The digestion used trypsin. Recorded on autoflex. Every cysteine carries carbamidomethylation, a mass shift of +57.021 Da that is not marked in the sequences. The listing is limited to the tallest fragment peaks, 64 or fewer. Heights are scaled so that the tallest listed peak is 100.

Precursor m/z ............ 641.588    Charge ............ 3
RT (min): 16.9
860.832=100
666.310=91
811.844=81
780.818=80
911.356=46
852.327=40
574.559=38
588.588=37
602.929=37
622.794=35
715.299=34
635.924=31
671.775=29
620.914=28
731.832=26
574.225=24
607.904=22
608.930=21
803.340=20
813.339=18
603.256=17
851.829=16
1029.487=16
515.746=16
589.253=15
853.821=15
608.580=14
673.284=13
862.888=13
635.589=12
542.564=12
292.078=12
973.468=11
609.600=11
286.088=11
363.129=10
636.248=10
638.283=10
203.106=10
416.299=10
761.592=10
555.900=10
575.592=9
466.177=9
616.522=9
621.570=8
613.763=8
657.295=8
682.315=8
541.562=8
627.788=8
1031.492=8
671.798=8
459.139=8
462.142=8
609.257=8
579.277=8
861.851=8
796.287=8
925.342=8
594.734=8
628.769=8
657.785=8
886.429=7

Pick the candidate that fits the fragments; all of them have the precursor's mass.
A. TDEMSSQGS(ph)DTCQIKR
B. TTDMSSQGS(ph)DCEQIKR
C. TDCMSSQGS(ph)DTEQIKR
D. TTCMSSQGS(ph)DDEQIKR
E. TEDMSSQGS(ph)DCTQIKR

It's D: TTCMSSQGS(ph)DDEQIKR. Matched b and y ions: 2 for A, 4 for B, 2 for C, 9 for D and 2 for E.

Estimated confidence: probable, 95%
Ion assignments:
* 860.832 = y14++
* 666.310 = y12-H3PO4++
* 811.844 = y14-H3PO4++
* 780.818 = y13++
* 911.356 = y15++
* 852.327 = y14-NH3++
* 574.559 = y14+++ M+1
* 622.794 = y11-H3PO4++
* 715.299 = y12++
* 635.924 = parent-NH3+++
* 671.775 = y11++
* 731.832 = y13-H3PO4++
* 574.225 = y14+++
* 607.904 = y15+++
* 608.930 = parent-H3PO4+++
* 851.829 = y14-H2O++
* 1029.487 = y9-H3PO4
* 635.589 = parent-H2O+++
* 292.078 = internal-CM
* 363.129 = b3
* 203.106 = b2
* 416.299 = y3
* 579.277 = y10-H3PO4++
* 796.287 = b7
* 886.429 = y7-NH3